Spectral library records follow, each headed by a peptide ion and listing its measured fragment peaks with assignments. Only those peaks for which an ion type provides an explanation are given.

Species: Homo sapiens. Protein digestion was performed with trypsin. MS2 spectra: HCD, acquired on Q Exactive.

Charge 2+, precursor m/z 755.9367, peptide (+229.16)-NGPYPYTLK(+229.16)
BEGIN PEAKS
230.170 (100) whole tag
233.129 (18) internal PY-CO
261.123 (12) internal PY
316.218 (18) a1
344.160 (4) internal PYT-H2O
344.213 (59) b1
362.172 (5) internal PYT
373.240 (10) a2
376.276 (56) y1
401.234 (43) b2
489.360 (24) y2
498.288 (9) b3
590.408 (30) y3
633.356 (49) a4
644.324 (9) b4-NH3
661.350 (40) b4
747.429 (9) precursor-NH3++
753.472 (5) y4
850.523 (75) y5
893.468 (11) a6
921.464 (11) b6
1022.511 (14) b7
1110.645 (12) y7
1167.662 (13) y8
END PEAKS
Est. probability: 0.99

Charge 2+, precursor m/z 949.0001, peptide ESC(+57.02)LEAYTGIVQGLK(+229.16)
BEGIN PEAKS
133.043 (34) imm C(cam)
136.076 (10) imm Y
230.170 (53) whole tag
243.134 (20) internal LE
246.127 (24) internal C(+57.02)L-CO
248.070 (15) internal SC(+57.02)
274.122 (14) internal C(+57.02)L
314.171 (14) internal LEA
359.102 (79) b3-H2O
361.154 (7) internal SC(+57.02)L
376.276 (100) y1
377.113 (30) b3
403.165 (20) internal C(+57.02)LE
472.186 (20) b4-H2O
474.202 (8) internal C(+57.02)LEA
489.360 (24) y2
490.197 (10) b4
546.382 (96) y3
601.230 (10) b5-H2O
656.430 (14) y4-H2O
657.414 (24) y4-NH3
674.440 (71) y4
773.509 (93) y5
886.592 (16) y6
943.615 (69) y7
1044.662 (63) y8
1207.727 (40) y9
1278.761 (31) y10
1407.806 (12) y11
END PEAKS
Est. probability: 0.99

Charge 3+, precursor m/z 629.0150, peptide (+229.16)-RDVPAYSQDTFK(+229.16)
BEGIN PEAKS
136.076 (68) imm Y
230.170 (73) whole tag
251.152 (59) b2++
349.213 (34) b4++
376.276 (100) y1
384.731 (47) b5++
466.264 (43) b6++
484.272 (22) b2-NH3
500.774 (18) b7-H2O++
501.301 (27) b2
523.344 (75) y2
583.339 (36) b3-NH3
624.392 (70) y3
631.323 (54) b9++
739.419 (62) y4
751.430 (35) b5-NH3
768.457 (41) b5
850.451 (25) y5-NH3
867.474 (14) y5
903.526 (24) a6
931.519 (15) b6
954.510 (26) y6
END PEAKS
Est. probability: 0.99